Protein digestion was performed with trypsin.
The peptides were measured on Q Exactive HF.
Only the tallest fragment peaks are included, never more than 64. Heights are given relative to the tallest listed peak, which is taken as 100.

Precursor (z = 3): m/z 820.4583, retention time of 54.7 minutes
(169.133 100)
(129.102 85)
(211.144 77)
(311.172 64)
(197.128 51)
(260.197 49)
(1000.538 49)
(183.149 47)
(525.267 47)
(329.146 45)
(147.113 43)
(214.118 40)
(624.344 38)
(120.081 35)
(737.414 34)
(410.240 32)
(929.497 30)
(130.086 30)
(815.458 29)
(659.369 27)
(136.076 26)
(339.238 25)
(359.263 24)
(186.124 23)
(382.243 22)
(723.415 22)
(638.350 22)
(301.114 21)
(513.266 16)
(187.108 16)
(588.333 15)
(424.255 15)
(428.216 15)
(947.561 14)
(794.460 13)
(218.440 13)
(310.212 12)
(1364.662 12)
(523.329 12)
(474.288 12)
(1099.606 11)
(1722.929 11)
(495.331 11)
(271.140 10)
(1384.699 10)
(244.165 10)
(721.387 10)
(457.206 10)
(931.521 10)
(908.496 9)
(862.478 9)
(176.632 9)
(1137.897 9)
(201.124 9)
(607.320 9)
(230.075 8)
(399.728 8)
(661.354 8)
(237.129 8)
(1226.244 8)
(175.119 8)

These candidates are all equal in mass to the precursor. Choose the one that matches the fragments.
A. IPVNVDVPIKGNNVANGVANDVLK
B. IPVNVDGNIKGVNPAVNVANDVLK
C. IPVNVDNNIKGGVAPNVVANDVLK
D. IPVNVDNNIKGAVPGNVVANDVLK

Answer: A, IPVNVDVPIKGNNVANGVANDVLK. b and y ions with a match: 20 for A, 12 for B, 11 for C and 11 for D.

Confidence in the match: almost certain
Fragment annotation: 129.102 (y1-H2O), 130.086 (y1-NH3), 147.113 (y1), 183.149 (a2), 211.144 (b2), 260.197 (y2), 271.140 (int(NGV)), 301.114 (int(AND)), 310.212 (b3), 311.172 (int(PVN)), 329.146 (int(NVD)), 339.238 (int(PIK)), 359.263 (y3), 399.728 (y8-NH3²⁺), 410.240 (int(PVNV)), 424.255 (b4), 474.288 (y4), 523.329 (b5), 525.267 (int(PVNVD)), 588.333 (y5), 607.320 (y12²⁺), 624.344 (int(PIKGNN)), 638.350 (b6), 659.369 (y6), 737.414 (b7), 815.458 (y8), 929.497 (y9), 947.561 (b9), 1000.538 (y10), 1099.606 (y11), 1384.699 (y14), 1722.929 (y17)